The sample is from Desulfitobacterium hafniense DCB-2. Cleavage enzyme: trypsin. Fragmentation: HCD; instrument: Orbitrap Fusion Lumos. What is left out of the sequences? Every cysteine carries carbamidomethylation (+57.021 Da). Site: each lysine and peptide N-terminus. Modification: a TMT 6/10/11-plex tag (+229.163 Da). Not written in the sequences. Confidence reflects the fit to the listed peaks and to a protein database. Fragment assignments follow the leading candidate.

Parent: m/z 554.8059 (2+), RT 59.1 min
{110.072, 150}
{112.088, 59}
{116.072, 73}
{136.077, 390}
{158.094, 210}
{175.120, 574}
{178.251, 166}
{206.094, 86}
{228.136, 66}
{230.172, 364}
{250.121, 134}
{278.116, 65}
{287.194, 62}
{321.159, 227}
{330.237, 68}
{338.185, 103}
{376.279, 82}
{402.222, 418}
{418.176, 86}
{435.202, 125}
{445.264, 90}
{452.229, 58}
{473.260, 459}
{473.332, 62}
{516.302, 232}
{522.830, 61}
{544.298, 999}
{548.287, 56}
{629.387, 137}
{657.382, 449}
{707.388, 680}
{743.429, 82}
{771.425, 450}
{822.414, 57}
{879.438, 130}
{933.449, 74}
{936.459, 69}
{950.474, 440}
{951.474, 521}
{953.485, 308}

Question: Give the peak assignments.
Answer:
175.120 → y1
338.185 → y2
452.229 → y3
707.388 → y6
822.414 → y7
287.194 → b1
402.222 → b2
473.260 → b3
544.298 → b4
657.382 → b5
771.425 → b6
158.094 → y1-NH3
321.159 → y2-NH3
435.202 → y3-NH3
548.287 → y4-NH3
445.264 → a3
516.302 → a4
629.387 → a5
743.429 → a6
228.136 → internal LN
250.121 → internal NY-CO
278.116 → internal NY
112.088 → imm. R-NH3
136.077 → imm. Y
230.172 → intact tag

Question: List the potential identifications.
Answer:
1) GDAALNYR (99%)

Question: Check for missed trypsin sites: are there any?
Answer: Zero.